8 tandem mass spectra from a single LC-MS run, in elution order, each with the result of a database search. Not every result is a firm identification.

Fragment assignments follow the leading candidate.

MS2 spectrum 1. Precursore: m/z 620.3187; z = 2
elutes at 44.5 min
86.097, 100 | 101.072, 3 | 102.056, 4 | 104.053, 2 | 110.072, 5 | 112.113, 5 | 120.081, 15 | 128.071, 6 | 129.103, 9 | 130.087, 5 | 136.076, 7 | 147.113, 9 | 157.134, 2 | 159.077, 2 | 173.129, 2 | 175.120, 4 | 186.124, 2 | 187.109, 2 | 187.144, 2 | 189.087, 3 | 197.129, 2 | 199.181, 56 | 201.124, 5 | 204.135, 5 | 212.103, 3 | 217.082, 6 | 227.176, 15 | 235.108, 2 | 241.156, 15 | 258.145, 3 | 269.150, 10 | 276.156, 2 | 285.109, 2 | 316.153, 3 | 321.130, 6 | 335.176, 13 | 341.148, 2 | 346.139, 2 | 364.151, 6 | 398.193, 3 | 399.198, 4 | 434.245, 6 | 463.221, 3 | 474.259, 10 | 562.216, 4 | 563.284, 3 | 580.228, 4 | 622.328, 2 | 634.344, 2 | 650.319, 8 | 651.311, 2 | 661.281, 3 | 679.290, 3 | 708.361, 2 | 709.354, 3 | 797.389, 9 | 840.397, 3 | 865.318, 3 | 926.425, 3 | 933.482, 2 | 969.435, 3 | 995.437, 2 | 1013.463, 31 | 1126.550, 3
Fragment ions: [(147.113, "y1"), (204.135, "y2"), (335.176, "y3"), (434.245, "y4"), (563.284, "y5"), (650.319, "y6"), (797.389, "y7"), (399.198, "y7^2"), (926.425, "y8"), (1013.463, "y9"), (1126.550, "y10"), (227.176, "b2"), (129.103, "y1-18"), (130.087, "y1-17"), (186.124, "y2-18"), (187.109, "y2-17"), (199.181, "a2"), (173.129, "int IS-28"), (189.087, "int SE-28"), (201.124, "int IS"), (217.082, "int SE"), (235.108, "int FS"), (316.153, "int SEV"), (346.139, "int SEF-18"), (364.151, "int SEF"), (463.221, "int FSEV"), (86.097, "imm(L/I)"), (102.056, "imm(E)"), (104.053, "imm(M)"), (120.081, "imm(F)")]
Interpretation: IISEFSEVMGK
Chance of being right: 0.99
Formula: C55H90N12O18S; Calculated monoisotopic mass: 1238.6217 Da; Mass error: +0.9 ppm; Explained intensity: 72%; Protein match: NmrA-like domain-containing protein (FUG_LOCUS313252, A0A2H3GFD3); Location: 227-237

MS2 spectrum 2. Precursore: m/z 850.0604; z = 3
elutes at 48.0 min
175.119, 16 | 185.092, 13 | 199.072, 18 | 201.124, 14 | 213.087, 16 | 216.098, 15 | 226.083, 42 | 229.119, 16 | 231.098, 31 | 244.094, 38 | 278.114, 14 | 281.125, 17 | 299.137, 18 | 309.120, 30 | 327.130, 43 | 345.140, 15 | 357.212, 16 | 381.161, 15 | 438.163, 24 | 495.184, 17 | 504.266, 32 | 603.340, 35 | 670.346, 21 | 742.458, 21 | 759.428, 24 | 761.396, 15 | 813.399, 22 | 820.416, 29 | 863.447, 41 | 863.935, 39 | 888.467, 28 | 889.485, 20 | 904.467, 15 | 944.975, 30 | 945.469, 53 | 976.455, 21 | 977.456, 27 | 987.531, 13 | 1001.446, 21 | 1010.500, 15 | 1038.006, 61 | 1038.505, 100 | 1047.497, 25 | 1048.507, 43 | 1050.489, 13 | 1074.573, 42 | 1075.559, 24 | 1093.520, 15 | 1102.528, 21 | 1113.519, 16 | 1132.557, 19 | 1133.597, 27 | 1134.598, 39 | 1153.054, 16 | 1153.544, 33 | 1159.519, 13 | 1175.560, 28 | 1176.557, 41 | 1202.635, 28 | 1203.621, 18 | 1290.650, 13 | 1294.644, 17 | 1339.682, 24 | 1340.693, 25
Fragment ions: [(504.266, "y4"), (603.340, "y5"), (759.428, "y7"), (888.467, "y8"), (987.531, "y9"), (1074.573, "y10"), (1202.635, "y11"), (1339.682, "y12"), (670.346, "y12^2"), (863.447, "y16^2"), (944.975, "y17^2"), (1038.006, "y19^2"), (1102.528, "y20^2"), (1153.054, "y21^2"), (244.094, "b2"), (345.140, "b3"), (357.212, "y3-18"), (1093.520, "y20-18^2"), (226.083, "b2-18"), (327.130, "b3-18"), (216.098, "a2"), (945.469, "y17^2 M+1"), (1038.505, "y19^2 M+1"), (1340.693, "y12 M+1")]
Interpretation: ENTEGEYSGLEHQSVEGVVES[Formyl]LK
Chance of being right: 0.85
Formula: C107H166N28O44; Calculated monoisotopic mass: 2547.1613 Da; Mass error: -0.7 ppm; Explained intensity: 47%; Protein match: Isocitrate dehydrogenase [NAD] subunit 1, mitochondrial (FUG_LOCUS18700, A0A2H3GY98); Location: 160-182

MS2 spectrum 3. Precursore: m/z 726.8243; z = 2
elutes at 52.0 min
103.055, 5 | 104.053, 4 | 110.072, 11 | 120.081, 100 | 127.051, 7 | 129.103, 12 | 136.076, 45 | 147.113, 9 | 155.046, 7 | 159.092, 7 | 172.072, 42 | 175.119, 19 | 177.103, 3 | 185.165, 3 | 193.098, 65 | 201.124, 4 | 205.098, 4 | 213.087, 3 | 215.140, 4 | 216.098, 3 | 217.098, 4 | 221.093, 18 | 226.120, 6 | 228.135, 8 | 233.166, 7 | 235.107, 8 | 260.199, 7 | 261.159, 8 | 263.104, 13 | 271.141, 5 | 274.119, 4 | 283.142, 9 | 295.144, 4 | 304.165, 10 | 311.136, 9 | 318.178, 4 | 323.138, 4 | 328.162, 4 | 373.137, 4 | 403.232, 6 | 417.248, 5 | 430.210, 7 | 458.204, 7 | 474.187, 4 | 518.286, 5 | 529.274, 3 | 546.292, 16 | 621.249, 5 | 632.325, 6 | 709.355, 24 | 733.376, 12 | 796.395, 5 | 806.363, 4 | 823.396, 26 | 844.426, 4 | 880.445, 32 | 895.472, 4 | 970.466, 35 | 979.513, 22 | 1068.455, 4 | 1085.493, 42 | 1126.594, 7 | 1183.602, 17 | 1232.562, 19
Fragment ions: [(175.119, "y1"), (304.165, "y2"), (403.232, "y3"), (546.292, "y4"), (709.355, "y5"), (823.396, "y6"), (970.466, "y7"), (1085.493, "y8"), (1232.562, "y9"), (221.093, "b2"), (806.363, "y6-17"), (193.098, "a2"), (235.107, "int FD-28"), (263.104, "int FD"), (120.081, "imm(F)"), (136.076, "imm(Y)")]
Interpretation: GYFDFNYE[Methyl]VER
Chance of being right: 0.45
Could also be: GYFDFNYEVE[Methyl]R (0.45)
Localization is not certain.
Protein match: Eukaryotic translation initiation factor 3 subunit I (TIF34, A0A2H3FFC3); Location: 320-330

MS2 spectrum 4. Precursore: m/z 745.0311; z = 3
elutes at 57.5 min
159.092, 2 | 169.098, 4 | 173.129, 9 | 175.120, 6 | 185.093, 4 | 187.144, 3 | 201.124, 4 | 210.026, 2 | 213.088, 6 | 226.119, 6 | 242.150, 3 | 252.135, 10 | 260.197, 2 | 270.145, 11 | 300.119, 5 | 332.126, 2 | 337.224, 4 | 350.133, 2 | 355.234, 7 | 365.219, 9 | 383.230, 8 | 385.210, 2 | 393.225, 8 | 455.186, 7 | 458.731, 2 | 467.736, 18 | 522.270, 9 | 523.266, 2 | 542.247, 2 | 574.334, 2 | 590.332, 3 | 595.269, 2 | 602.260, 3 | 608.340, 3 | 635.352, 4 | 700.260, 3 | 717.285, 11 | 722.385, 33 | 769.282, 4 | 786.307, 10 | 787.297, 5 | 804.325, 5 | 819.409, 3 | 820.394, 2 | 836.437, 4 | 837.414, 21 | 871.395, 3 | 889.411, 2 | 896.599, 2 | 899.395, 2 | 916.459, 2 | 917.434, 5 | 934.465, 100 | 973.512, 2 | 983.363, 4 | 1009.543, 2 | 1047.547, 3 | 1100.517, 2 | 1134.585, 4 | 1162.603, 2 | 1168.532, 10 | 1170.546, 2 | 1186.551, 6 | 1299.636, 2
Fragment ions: [(175.120, "y1"), (393.225, "y3"), (522.270, "y4"), (635.352, "y5"), (722.385, "y6"), (934.465, "y8"), (467.736, "y8^2"), (1047.547, "y9"), (1134.585, "y10"), (169.098, "b2"), (270.145, "b3"), (383.230, "b4"), (608.340, "b6"), (837.414, "b8"), (1186.551, "b11"), (1299.636, "b12"), (916.459, "y8-18"), (917.434, "y8-17"), (458.731, "y8-18^2"), (252.135, "b3-18"), (365.219, "b4-18"), (590.332, "b6-18"), (819.409, "b8-18"), (1168.532, "b11-18"), (242.150, "a3"), (355.234, "a4"), (173.129, "int SI-28"), (185.093, "int PD-28"), (201.124, "int SI"), (213.088, "int PD"), (226.119, "int PQ"), (300.119, "int PDS"), (332.126, "int FDS-18"), (350.133, "int FDS"), (542.247, "int PDSIE"), (602.260, "int PQN[Deamidated]NF"), (717.285, "int PQN[Deamidated]NFD")]
Interpretation: PATIPQN[Deamidated]NFDSIPDSIEAFR
Chance of being right: 0.45
Could also be: PATIPQNN[Deamidated]FDSIPDSIEAFR (0.45)
Localization is not certain.
Protein match: 3,4-dihydroxy-2-butanone 4-phosphate synthase (FUG_LOCUS693, A0A2H3FLK9); Location: 2-21

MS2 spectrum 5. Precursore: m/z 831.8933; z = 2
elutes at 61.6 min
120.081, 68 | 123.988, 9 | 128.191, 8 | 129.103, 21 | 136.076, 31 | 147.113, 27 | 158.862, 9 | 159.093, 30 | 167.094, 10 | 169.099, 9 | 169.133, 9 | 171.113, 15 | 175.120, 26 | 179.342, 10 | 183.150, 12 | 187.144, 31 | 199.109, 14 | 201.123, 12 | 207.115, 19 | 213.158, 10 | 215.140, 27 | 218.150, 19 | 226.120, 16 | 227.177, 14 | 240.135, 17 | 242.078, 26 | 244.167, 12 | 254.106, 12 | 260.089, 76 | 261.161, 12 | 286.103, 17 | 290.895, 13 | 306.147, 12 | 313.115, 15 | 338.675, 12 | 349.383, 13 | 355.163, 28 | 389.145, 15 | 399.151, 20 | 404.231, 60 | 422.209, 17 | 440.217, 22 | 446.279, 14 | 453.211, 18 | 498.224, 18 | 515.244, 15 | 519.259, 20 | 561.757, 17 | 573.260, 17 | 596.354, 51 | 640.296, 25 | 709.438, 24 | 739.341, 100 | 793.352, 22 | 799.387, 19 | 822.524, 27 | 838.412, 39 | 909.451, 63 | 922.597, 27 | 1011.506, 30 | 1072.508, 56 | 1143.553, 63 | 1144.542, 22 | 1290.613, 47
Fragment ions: [(147.113, "y1"), (218.150, "y2"), (404.231, "y3"), (519.259, "y4"), (739.341, "y6"), (838.412, "y7"), (909.451, "y8"), (1072.508, "y9"), (1143.553, "y10"), (1290.613, "y11"), (260.089, "b3"), (1144.542, "b11"), (129.103, "y1-18"), (201.123, "y2-17"), (242.078, "b3-18"), (355.163, "b4-18"), (573.260, "b6-18"), (171.113, "int AV"), (261.161, "int IF"), (306.147, "int AYA"), (453.211, "int FAYA"), (120.081, "imm(F)"), (136.076, "imm(Y)"), (159.093, "imm(W)")]
Interpretation: N[Deamidated]GSIFAYAVGYDWAK
Chance of being right: 0.90
Formula: C79H107N17O23; Calculated monoisotopic mass: 1661.7726 Da; Mass error: -0.3 ppm; Explained intensity: 56%; Protein match: Uncharacterized protein (FUG_LOCUS35006, A0A2H3FJ89); Location: 310-324

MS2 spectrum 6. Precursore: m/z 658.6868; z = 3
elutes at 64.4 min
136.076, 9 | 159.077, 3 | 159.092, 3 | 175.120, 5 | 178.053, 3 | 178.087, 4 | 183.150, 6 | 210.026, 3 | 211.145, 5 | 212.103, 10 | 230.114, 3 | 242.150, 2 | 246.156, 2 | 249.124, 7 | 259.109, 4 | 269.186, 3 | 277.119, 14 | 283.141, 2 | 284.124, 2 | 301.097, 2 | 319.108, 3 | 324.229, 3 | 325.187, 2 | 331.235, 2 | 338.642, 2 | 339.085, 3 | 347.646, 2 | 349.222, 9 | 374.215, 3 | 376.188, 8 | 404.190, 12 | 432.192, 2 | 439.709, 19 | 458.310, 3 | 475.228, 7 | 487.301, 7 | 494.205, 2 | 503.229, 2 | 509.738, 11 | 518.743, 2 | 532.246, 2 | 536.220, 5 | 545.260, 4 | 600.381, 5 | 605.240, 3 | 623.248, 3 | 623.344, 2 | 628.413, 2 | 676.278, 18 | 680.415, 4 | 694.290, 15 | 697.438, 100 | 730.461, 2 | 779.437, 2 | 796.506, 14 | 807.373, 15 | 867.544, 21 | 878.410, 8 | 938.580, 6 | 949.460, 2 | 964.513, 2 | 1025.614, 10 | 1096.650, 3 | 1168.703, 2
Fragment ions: [(175.120, "y1"), (246.156, "y2"), (374.215, "y3"), (487.301, "y4"), (600.381, "y5"), (697.438, "y6"), (349.222, "y6^2"), (796.506, "y7"), (867.544, "y8"), (938.580, "y9"), (1025.614, "y10"), (1096.650, "y11"), (277.119, "b2"), (376.188, "b3"), (536.220, "b4"), (623.248, "b5"), (694.290, "b6"), (807.373, "b7"), (878.410, "b8"), (680.415, "y6-17"), (259.109, "b2-18"), (605.240, "b5-18"), (676.278, "b6-18"), (178.087, "a1"), (249.124, "a2"), (159.077, "int SA"), (183.150, "int PL-28"), (211.145, "int PL"), (212.103, "int AAS-18"), (230.114, "int AAS"), (242.150, "int LQ"), (301.097, "int C[Carbamidomethyl]SA-18"), (319.108, "int C[Carbamidomethyl]SA"), (324.229, "int PLL"), (432.192, "int C[Carbamidomethyl]SAL"), (136.076, "imm(Y)")]
Interpretation: [Acetyl]-YAVC[Carbamidomethyl]SALAASAAVPLLQAR
Chance of being right: 0.80

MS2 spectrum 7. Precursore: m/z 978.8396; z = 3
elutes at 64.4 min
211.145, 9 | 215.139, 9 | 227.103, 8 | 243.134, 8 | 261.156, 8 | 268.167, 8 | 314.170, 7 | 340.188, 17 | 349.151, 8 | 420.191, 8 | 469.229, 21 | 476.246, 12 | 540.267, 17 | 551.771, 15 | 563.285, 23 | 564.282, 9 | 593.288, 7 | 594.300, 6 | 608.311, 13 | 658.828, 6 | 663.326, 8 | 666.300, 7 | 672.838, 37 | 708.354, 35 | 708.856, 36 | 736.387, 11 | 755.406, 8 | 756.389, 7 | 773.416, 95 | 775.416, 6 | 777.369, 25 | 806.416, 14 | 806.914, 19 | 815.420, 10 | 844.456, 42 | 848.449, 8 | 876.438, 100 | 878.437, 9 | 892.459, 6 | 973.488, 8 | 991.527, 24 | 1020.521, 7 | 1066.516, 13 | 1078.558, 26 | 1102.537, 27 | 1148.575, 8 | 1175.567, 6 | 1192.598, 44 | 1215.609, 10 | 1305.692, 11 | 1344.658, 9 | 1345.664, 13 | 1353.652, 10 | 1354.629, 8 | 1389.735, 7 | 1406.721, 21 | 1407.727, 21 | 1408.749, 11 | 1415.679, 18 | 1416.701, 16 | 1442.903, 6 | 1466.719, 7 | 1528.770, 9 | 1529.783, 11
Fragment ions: [(261.156, "y2"), (476.246, "y4"), (563.285, "y5"), (773.416, "y7"), (844.456, "y8"), (991.527, "y9"), (1078.558, "y10"), (1192.598, "y11"), (1305.692, "y12"), (1406.721, "y13"), (211.145, "b2"), (340.188, "b3"), (663.326, "b5"), (777.369, "b6"), (876.438, "b7"), (973.488, "b8"), (1102.537, "b9"), (551.771, "b9^2"), (1215.609, "b10"), (608.311, "b10^2"), (1344.658, "b11"), (672.838, "b11^2"), (1415.679, "b12"), (708.354, "b12^2"), (1528.770, "b13"), (815.420, "b14^2"), (755.406, "y7-18"), (756.389, "y7-17"), (1175.567, "y11-17"), (806.416, "b14-18^2"), (806.914, "b14-17^2"), (848.449, "a7"), (215.139, "int IT"), (227.103, "int PE"), (243.134, "int IE"), (314.170, "int IEA"), (349.151, "int NSF"), (420.191, "int NSFA"), (469.229, "int PEIE"), (540.267, "int PEIEA"), (708.856, "b12^2 M+1"), (1345.664, "b11 M+1"), (1407.727, "y13 M+1"), (1529.783, "b13 M+1")]
Interpretation: PIEWHNVPEIEAITINSFAPLSSQNK
Chance of being right: 0.99
Formula: C133H204N34O41; Calculated monoisotopic mass: 2933.4923 Da; Mass error: +1.6 ppm; Explained intensity: 84%; Protein match: Ribosomal protein L5 C-terminal domain-containing protein (FUG_LOCUS421445, A0A2H3HU00); Location: 187-212

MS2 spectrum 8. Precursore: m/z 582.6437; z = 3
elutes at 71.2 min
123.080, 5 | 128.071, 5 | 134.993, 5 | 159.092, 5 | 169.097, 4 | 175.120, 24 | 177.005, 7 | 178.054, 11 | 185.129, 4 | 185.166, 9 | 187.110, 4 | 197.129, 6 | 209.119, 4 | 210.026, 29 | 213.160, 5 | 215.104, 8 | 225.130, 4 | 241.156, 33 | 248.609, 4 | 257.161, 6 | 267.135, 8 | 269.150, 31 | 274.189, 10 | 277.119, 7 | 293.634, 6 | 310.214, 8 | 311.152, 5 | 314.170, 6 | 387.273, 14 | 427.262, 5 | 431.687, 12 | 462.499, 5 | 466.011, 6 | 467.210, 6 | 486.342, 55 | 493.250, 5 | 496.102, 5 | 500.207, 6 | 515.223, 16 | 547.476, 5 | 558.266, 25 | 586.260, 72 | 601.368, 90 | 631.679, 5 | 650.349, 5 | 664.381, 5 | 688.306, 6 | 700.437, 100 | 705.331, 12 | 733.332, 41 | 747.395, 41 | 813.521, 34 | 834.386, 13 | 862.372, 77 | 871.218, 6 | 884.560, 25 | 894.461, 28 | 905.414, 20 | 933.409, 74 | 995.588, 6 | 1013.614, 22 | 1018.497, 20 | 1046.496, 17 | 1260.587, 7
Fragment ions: [(175.120, "y1"), (274.189, "y2"), (387.273, "y3"), (486.342, "y4"), (601.368, "y5"), (700.437, "y6"), (813.521, "y7"), (884.560, "y8"), (1013.614, "y9"), (515.223, "b4"), (586.260, "b5"), (293.634, "b5^2"), (733.332, "b6"), (862.372, "b7"), (431.687, "b7^2"), (933.409, "b8"), (467.210, "b8^2"), (1046.496, "b9"), (1260.587, "b11"), (257.161, "y2-17"), (995.588, "y9-18"), (664.381, "y12-18^2"), (558.266, "a5"), (705.331, "a6"), (905.414, "a8"), (1018.497, "a9"), (185.129, "int AL"), (185.166, "int LV-28"), (187.110, "int VD-28"), (213.160, "int LV"), (215.104, "int VD"), (277.119, "int FE"), (314.170, "int EAL")]
Interpretation: RDENAFEALVDVIVR
Chance of being right: 0.99
Formula: C76H124N22O25; Calculated monoisotopic mass: 1744.9108 Da; Mass error: -0.9 ppm; Explained intensity: 73%; Protein match: Exoribonuclease phosphorolytic domain-containing protein (FUG_LOCUS257789, A0A2H3G415); Location: 43-57

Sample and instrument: The specimen is from Fusarium graminearum. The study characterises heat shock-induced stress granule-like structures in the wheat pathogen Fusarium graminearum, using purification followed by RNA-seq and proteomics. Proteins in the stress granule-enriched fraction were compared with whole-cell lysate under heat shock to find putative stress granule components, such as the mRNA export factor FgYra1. The sample: extract: stress granule-enriched fraction. Proteins were cut into peptides with trypsin. Measurements were performed with Q Exactive as the instrument.